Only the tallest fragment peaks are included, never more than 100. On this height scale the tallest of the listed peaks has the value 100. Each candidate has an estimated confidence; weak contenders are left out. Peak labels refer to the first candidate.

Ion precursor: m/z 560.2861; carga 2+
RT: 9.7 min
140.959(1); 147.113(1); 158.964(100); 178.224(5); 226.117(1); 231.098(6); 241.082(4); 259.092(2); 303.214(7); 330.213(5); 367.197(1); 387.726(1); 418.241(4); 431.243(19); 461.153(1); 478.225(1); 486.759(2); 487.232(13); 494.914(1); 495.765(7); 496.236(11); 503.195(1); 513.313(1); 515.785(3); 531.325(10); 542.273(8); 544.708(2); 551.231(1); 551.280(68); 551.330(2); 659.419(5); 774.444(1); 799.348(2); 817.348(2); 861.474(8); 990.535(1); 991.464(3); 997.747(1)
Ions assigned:
y1	147.113
a2	231.098
b2-H2O	241.082
b2	259.092
y2	303.214
y5^2	330.213
y6^2	387.726
y3	418.241
y7^2	431.243
b4	461.153
b8-H2O^2	478.225
y8-H2O^2	486.759
b8^2	487.232
y8^2	495.765
y4-H2O	513.313
y4	531.325
parent-H2O^2	551.280
y5	659.419
y6	774.444
b7-H2O	799.348
y7	861.474
Proposed peptide: EESDKIDRK
Chance of being right: 99%
Mods: none | Elemental formula: C45H78N14O19 | Mass error: +0.8 ppm | Backbone bonds with an ion: 8 of 8 | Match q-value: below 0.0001 | Protein: Probable helicase senataxin (Setx, A2AKX3) | Position in protein: 620-628 | Residues whose order the peaks leave open: none

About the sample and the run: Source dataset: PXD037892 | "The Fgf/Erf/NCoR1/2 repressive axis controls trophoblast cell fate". Organism(s): Mus musculus. The sample: strain: TSGFP trophoblast stem cell line; material: trophoblast stem cells; genotype: Tbl1x-3xFlag overexpression; treatment: PD0325901; dose: 3 µM; extract: anti-FLAG co-immunoprecipitation of nuclear extract, on-bead digest; method: Orbitrap Fusion Lumos. enzyme=trypsin. For these spectra the fragmentation method was HCD.